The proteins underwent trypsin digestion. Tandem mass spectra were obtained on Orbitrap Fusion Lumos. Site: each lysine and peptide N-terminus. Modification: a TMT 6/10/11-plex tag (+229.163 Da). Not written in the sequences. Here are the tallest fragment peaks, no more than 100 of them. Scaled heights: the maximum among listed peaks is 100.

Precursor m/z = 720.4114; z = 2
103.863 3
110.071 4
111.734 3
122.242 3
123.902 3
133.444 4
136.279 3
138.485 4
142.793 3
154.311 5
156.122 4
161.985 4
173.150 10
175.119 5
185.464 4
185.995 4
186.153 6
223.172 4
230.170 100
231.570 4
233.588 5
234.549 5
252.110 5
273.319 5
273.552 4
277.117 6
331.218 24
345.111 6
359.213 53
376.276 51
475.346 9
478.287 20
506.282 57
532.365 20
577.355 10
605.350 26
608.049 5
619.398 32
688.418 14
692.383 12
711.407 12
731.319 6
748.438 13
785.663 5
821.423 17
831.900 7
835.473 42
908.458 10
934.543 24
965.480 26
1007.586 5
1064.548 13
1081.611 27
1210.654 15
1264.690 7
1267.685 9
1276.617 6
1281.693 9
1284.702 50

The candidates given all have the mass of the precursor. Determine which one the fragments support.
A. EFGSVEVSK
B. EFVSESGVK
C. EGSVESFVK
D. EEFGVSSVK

Option: B; peptide: EFVSESGVK. How many b and y ions does each candidate match? 6 for A, 16 for B, 6 for C and 6 for D.

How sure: very high, 99%
Identified fragments: y1 = 376.28; y2 = 475.35; y3 = 532.37; y4 = 619.40; y5 = 748.44; y6 = 835.47; y7 = 934.54; y8 = 1081.61; b1 = 359.21; b2 = 506.28; b3 = 605.35; b4 = 692.38; b5 = 821.42; b6 = 908.46; b7 = 965.48; b8 = 1064.55; a1 = 331.22; a2 = 478.29; a3 = 577.36; p-H2O^2 = 711.41; cleaved tag = 230.17